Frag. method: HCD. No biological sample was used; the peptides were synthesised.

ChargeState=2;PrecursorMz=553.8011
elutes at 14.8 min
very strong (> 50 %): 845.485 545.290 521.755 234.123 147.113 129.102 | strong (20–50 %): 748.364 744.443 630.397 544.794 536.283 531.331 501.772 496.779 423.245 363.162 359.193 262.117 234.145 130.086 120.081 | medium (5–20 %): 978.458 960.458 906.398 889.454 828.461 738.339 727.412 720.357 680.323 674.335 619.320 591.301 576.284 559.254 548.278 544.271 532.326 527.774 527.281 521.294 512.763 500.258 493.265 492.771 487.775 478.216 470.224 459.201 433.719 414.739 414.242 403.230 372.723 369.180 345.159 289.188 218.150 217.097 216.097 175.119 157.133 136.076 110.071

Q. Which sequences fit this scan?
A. NFTNVKNAAK
ID confidence: near certain

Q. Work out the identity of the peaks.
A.
* 120.081 = immonium F
* 129.102 = y1-H2O
* 130.086 = y1-NH3
* 147.113 = y1
* 216.097 = int(TN)
* 218.150 = y2
* 234.123 = a2
* 262.117 = b2
* 289.188 = y3
* 345.159 = b3-H2O
* 363.162 = b3
* 372.723 = y7²⁺
* 403.230 = y4
* 414.242 = y8-H2O²⁺
* 414.739 = y8-NH3²⁺
* 423.245 = y8²⁺
* 459.201 = b4-H2O
* 487.775 = y9-H2O²⁺
* 496.779 = y9²⁺
* 531.331 = y5
* 544.794 = precursor-H2O²⁺
* 545.290 = precursor-NH3²⁺
* 559.254 = b5-NH3
* 576.284 = b5
* 630.397 = y6
* 727.412 = y7-NH3
* 744.443 = y7
* 828.461 = y8-NH3
* 845.485 = y8
* 889.454 = b8

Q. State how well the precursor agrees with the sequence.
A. The error is -0.3 ppm relative to the theoretical m/z of 553.8013.

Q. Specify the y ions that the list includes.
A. y1, y2, y3, y4, y5, y6, y7, y8 and y9.

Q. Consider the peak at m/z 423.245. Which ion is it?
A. The peak at m/z 423.245 is the ion y8²⁺, which here means the last 8 residues (TNVKNAAK), charge 2+.

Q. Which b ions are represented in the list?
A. b2, b3, b5 and b8.